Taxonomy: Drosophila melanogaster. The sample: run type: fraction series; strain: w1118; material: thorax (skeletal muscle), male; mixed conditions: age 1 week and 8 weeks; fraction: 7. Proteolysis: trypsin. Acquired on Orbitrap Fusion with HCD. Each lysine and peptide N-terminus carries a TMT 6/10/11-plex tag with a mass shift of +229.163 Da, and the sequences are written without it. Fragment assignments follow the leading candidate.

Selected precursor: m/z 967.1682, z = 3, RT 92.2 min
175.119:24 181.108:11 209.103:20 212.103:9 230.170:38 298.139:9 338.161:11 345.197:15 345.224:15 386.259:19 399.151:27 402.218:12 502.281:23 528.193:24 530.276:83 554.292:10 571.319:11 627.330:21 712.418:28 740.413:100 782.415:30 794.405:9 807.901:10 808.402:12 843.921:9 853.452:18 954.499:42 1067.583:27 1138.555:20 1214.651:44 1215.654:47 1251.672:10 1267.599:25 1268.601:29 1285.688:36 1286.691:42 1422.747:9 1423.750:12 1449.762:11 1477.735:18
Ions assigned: 175.12 y1, 345.22 y3, 571.32 y5, 782.42 y7, 853.45 y8, 954.50 y9, 1067.58 y10, 1214.65 y11, 1285.69 y12, 1422.75 y13, 345.20 b1, 402.22 b2, 530.28 b3, 627.33 b4, 740.41 b5, 1138.56 b9, 1267.60 b10, 1477.74 b12, 807.90 b13++, 554.29 y5-NH3, 502.28 a3, 712.42 a5, 181.11 int(HA-CO), 209.10 int(HA), 212.10 int(PN), 298.14 int(PEA), 399.15 int(PGED), 528.19 int(PGEDE), 230.17 intact tag, 808.40 b13++ iso1, 1215.65 y11 iso1, 1268.60 b10 iso1, 1286.69 y12 iso1, 1423.75 y13 iso1
Leading candidate: DGQPLPGEDEPLHAFITAPNPEAVR
Confidence: 0.99
Elemental formula: C126[13C]4H200N33[15N]O41 | Cleavages seen: 17 of 24 | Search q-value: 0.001 | Stretches of unproven order: P6-D9, P11-L12, P19-N20, P21-E22, A23-V24